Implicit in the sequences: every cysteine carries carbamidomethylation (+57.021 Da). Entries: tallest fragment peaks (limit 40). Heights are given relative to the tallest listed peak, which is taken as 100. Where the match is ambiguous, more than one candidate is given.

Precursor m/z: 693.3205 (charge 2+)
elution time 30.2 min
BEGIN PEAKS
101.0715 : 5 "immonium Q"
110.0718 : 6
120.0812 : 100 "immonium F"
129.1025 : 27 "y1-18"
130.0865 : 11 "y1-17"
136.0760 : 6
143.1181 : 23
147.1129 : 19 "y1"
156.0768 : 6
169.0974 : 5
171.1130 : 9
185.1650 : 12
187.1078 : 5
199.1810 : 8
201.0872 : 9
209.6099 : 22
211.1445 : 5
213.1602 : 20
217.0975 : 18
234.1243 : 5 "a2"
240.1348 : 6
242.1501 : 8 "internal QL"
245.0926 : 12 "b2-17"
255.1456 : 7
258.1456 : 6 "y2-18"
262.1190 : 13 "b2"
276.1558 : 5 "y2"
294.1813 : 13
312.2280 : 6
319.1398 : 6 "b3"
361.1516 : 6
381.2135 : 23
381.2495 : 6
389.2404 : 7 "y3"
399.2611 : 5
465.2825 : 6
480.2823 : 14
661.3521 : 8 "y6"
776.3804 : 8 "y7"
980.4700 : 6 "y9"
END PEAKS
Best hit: FNGSGFDSGQLEK
Confidence: near certain, 99%
Monoisotopic mass: 1384.6259 Da
Error: +0.4 ppm
Share of listed intensity explained: 50%
Backbone bonds with an ion: 8 of 12
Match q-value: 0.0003

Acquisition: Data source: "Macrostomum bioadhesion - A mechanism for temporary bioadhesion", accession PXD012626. The sample is from Macrostomum lignano. Experimental condition: strain: DV1. Digestion was done with trypsin. The fragmentation method was HCD, and the measurements were made on Q Exactive.